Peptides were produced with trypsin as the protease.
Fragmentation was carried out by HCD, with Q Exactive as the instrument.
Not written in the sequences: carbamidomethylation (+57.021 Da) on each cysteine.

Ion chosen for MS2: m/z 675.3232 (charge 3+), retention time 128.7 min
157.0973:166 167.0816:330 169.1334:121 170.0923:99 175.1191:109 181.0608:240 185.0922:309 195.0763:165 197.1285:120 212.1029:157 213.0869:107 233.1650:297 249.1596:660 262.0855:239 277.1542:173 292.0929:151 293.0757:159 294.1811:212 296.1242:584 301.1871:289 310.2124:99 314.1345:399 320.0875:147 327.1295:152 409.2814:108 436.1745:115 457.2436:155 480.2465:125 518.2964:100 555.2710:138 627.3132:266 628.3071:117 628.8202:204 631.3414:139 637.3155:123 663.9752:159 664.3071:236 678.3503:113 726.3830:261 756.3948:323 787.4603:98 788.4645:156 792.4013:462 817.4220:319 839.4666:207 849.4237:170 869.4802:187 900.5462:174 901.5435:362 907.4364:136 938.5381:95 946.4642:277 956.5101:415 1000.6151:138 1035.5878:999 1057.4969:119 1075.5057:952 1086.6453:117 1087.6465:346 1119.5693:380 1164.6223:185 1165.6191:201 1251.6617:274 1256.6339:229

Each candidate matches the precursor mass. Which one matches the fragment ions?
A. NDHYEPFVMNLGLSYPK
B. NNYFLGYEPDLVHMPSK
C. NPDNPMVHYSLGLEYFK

NPDNPMVHYSLGLEYFK (C). Matched b and y ion counts: 0 for A, 0 for B and 13 for C.

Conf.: firm, 99%
Explained peaks: [(294.1811, "y2"), (457.2436, "y3"), (756.3948, "y6"), (869.4802, "y7"), (956.5101, "y8"), (1119.5693, "y9"), (1256.6339, "y10"), (628.8202, "y10(2+)"), (678.3503, "y11(2+)"), (792.4013, "y13(2+)"), (849.4237, "y14(2+)"), (637.3155, "y16(3+)"), (212.1029, "b2"), (327.1295, "b3"), (277.1542, "y2-17"), (946.4642, "y16-18(2+)"), (195.0763, "b2-17")]